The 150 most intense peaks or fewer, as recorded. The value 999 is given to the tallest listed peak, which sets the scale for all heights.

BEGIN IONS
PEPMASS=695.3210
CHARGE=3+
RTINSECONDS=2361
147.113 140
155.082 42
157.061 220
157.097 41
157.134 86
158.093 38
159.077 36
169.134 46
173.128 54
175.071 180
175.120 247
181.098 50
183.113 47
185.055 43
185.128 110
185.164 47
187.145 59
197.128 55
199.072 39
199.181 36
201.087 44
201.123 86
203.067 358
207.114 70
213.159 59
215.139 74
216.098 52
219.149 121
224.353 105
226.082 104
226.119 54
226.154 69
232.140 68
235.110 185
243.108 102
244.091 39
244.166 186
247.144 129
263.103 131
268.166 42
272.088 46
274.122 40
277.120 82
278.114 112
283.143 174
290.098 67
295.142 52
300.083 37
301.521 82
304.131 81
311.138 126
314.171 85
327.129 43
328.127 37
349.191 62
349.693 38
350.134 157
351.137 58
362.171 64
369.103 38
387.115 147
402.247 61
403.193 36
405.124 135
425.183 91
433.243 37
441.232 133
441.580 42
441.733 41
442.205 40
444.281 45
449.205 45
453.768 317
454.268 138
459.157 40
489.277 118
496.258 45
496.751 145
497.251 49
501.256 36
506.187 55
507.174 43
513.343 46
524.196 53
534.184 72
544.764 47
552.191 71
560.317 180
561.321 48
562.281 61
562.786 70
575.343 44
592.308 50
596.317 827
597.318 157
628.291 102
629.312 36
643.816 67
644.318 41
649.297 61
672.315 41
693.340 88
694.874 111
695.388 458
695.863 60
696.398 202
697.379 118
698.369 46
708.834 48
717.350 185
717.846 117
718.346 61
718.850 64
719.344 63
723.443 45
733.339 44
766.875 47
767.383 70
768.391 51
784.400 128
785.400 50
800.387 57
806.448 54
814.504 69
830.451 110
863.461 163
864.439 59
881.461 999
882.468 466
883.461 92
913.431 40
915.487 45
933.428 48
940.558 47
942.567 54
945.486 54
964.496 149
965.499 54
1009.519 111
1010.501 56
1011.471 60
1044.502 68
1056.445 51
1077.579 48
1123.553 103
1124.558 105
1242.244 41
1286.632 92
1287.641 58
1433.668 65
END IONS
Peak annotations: y9 881.461, y9 iso1 882.468, b2 203.067, y1 175.120, y13(2+) 717.350, y6 560.317, a2 175.071, y9-H2O 863.461, internal SDF 350.134, b4-H2O 387.115, y10-NH3(2+) 496.751, b4 405.124, y9(2+) 441.232, y8 784.400, y5 489.277, y7 697.379, y13(2+) iso1 717.846, y10 1009.519, y11 iso1 1124.558, y11 1123.553, y12 1286.632, internal FYN 425.183, b5-H2O 534.184, b5 552.191, y8-NH3 767.383, y11(2+) iso1 562.786, b3 290.098, y12(2+) 643.816, y13 1433.668, internal DFV 362.171, y13(2+) iso3 718.850, y7(2+) 349.191, y4 402.247, y11(2+) 562.281, y13(2+) iso2 718.346, y9-NH3 864.439, y12 iso1 1287.641, internal SDF iso1 351.137, a5 524.196, internal ASG 216.098, y8-NH3 iso1 768.391, y8 iso1 785.400, y10-NH3(2+) iso1 497.251, y6 iso1 561.321, y13-NH3(2+) 708.834, y14(2+) 766.875, b3-H2O 272.088, y10-H2O(2+) 496.258, internal SDFV 449.205, b2-H2O 185.055, y12(2+) iso1 644.318, y9(2+) iso1 441.733, y7(2+) iso1 349.693, y1-NH3 158.093
Best match: SDSDFVFYNQPSHASGAVR
P(correct): 99%
Precursor mass error: +0.8 ppm; Share of listed intensity explained: 43%; Bond coverage: 15 of 18; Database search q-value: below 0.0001

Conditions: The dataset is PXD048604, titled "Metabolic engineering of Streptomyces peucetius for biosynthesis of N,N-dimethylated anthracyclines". The analysed material came from Streptomyces peucetius subsp. caesius. Peptides were generated by digestion with trypsin. Mass spectrometer: Q Exactive HF. Fragmentation method: HCD.